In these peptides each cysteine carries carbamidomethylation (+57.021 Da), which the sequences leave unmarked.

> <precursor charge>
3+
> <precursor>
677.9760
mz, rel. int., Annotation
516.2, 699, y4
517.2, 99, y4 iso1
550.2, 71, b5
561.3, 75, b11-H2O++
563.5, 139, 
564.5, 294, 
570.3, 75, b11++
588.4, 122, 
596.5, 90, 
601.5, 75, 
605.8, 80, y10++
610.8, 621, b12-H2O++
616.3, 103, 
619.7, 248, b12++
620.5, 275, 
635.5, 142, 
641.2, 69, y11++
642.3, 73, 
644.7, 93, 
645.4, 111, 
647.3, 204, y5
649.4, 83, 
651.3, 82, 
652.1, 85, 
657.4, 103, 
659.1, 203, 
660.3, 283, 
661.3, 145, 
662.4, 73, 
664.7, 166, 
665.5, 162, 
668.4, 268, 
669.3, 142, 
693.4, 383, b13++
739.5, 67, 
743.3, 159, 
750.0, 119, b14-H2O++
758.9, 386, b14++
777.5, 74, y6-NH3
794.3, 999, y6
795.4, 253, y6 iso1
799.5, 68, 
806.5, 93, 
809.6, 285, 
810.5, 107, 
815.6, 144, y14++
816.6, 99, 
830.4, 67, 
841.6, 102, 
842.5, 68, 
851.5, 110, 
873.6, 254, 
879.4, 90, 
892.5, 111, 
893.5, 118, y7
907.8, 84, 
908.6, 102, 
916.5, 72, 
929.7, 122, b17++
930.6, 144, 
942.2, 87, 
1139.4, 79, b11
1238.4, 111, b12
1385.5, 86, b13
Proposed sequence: DSEAFNSATDTVFMPFPR
Confidence: almost certain
Other possibilities: n/a
Modifications: none
Explained intensity: 48%
Bond coverage: 9 of 17
Measured neutral mass: 2030.906 Da
Order not shown by the fragments: D1-A4, N6-S7, T9-T11, P15-P17

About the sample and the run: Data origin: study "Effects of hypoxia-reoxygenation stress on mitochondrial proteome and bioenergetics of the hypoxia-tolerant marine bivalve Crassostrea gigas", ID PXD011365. The sample is from Magallana gigas. Experimental condition: material: gill mitochondria; extract: phosphoprotein-enriched mitochondrial proteins. Proteolysis: trypsin. Expect fragment mass errors of up to 0.5 m/z.